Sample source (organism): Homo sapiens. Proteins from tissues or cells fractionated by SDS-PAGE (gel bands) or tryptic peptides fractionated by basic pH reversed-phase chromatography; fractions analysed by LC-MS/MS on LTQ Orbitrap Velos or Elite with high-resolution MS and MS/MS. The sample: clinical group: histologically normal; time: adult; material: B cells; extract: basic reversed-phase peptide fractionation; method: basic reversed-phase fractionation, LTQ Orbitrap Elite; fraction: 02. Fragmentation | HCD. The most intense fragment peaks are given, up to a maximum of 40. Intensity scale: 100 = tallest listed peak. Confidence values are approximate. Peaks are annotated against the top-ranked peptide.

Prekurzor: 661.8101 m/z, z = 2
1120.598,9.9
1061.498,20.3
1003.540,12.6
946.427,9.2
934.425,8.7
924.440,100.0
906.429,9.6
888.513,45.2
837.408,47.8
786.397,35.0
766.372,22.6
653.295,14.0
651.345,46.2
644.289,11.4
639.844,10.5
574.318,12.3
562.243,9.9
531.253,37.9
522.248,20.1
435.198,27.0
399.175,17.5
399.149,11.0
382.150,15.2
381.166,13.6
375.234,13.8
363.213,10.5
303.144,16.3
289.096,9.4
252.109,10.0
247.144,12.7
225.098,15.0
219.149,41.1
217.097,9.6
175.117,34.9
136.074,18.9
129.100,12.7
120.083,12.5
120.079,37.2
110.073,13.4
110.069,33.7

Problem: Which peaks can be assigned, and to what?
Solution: y1 175.117, y3 375.234, y5 651.345, y6 766.372, y7 837.408, y8 924.440, y9 1061.498, y9(2+) 531.253, b3 399.175, y8-18 906.429, y9-18(2+) 522.248, b3-18 381.166, b3-17 382.150, precursor-17(2+) 653.295, int(HS) 225.098, int(NH) 252.109, immonium H 110.069, immonium F 120.079

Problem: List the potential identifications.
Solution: FNHSADFETVR
Est. probability: 0.99
Not ruled out: none

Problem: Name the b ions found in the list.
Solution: b3.

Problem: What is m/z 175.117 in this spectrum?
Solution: The annotation at m/z 175.117 is y1, which stands for the last residue (R), charge 1+.

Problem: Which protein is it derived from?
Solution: Actin-related protein 2 (ACTR2, P61160), residues 204 to 214.

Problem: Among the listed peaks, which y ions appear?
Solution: y1, y3, y5, y6, y7, y8 and y9.